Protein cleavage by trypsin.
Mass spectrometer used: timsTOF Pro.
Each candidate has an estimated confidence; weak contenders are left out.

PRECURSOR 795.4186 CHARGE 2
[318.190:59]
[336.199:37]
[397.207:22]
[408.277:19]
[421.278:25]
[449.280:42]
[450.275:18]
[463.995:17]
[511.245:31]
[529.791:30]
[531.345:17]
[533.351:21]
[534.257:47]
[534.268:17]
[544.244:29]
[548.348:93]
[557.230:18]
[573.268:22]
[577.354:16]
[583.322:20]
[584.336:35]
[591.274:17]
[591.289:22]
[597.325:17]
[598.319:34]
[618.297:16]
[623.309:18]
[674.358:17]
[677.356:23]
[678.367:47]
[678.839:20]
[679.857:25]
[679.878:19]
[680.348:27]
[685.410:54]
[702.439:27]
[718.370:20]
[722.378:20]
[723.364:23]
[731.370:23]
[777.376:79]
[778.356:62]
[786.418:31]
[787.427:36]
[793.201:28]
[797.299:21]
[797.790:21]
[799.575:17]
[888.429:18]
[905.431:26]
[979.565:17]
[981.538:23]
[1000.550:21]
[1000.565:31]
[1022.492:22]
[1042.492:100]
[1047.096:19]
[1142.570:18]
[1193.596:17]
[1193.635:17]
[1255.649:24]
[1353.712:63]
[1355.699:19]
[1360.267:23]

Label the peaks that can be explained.
397.207 is y_3, 534.268 is y_4, 591.289 is y_5, 777.376 is y_7, 905.431 is y_8, 1042.492 is y_9, 1353.712 is y_12, 677.356 is y_12 2+, 336.199 is b_3, 449.280 is b_4, 548.348 is b_5, 685.410 is b_6, 1193.635 is b_11, 597.325 is b_11 2+, 722.378 is b_13 2+, 573.268 is y_5-H2O, 888.429 is y_8-NH3, 718.370 is y_13-NH3 2+, 318.190 is b_3-H2O, 981.538 is b_9-H2O, 786.418 is p-H2O 2+

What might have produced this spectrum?
* HVVLVHQSVGHYSK 99%

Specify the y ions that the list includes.
y3, y4, y5, y7, y8, y9 and y12.

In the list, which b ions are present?
b3, b4, b5, b6, b11 and b13.